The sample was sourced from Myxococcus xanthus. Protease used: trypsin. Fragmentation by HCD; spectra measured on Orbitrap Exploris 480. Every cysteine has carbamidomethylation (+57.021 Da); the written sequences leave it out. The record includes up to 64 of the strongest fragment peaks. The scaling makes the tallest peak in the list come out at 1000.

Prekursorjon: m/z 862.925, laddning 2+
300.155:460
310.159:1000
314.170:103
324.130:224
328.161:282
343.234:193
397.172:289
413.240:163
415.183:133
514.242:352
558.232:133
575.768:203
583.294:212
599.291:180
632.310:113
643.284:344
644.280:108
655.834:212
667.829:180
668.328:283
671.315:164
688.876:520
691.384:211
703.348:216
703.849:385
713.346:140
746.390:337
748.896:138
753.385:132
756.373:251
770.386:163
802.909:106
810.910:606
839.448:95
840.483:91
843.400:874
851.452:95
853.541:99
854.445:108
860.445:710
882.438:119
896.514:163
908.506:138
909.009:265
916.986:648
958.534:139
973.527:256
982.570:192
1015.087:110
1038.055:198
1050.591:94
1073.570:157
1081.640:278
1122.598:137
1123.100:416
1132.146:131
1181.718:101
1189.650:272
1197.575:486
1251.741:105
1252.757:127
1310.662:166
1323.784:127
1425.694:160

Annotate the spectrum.
y3 328.161; y4 514.242; y5 643.284; y6 756.373; y7 843.400; y8 1197.575; y8^2 599.291; y9 1310.662; y9^2 655.834; y10 1425.694; y10^2 713.346; b3 300.155; b4 415.183; b6 882.438; b4-H2O 397.172; a6 854.445; int(DLK[+226.0776]) 583.294

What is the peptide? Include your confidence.
EGIDLK[+226.0776]SIEWTAH
Estimated confidence: strong

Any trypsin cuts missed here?
No.

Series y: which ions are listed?
y3, y4, y5, y6, y7, y8, y9 and y10.

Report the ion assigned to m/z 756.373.
What appears at m/z 756.373 is y6, namely the last 6 residues (IEWTAH), charge 1+.

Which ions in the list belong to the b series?
b3, b4 and b6.